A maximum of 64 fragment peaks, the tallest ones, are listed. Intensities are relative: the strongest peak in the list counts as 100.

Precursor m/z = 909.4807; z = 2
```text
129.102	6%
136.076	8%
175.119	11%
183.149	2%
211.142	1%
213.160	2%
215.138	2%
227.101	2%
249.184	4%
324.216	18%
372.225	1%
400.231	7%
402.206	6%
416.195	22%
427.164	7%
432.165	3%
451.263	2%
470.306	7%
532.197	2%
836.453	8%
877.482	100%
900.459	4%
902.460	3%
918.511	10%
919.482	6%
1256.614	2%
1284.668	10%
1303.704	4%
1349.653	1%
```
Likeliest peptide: VLTRPM(ox)ADQLPEIYR 0.90
Mods: oxidation on M6
Chemical formula: C80H132N22O24S
Theoretical neutral mass: 1816.9506 Da
Intensity explained: 56%
Backbone bonds with an ion: 5 of 14
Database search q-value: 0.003
Observed mass: 1816.947 Da
Residues whose order the peaks leave open: V1-L2, T3-R4, P5-D8, Q9-E12, I13-Y14
Labelled peaks: Imm-Y at 136.076, y1 at 175.119, b2 at 213.160, y3 at 451.263, b4 at 470.306, p-CH4SO²⁺ at 877.482, b8 at 900.459, y7 at 918.511, b12-CH4SO at 1303.704

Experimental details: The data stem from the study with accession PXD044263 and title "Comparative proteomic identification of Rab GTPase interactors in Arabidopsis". The sample analysed here came from Arabidopsis thaliana. Sample conditions: strain: Col-0; material: roots; treatment: naphthyl acetic acid; dose: 5 µM; time: 3 days after treatment (17 days growth); medium: 0.3x Murashige and Skoog, 1% sucrose, liquid; extract: anti-GFP co-immunoprecipitation of crosslinked microsomes. The enzyme used for digestion was trypsin. Mass spectrometer: Q Exactive.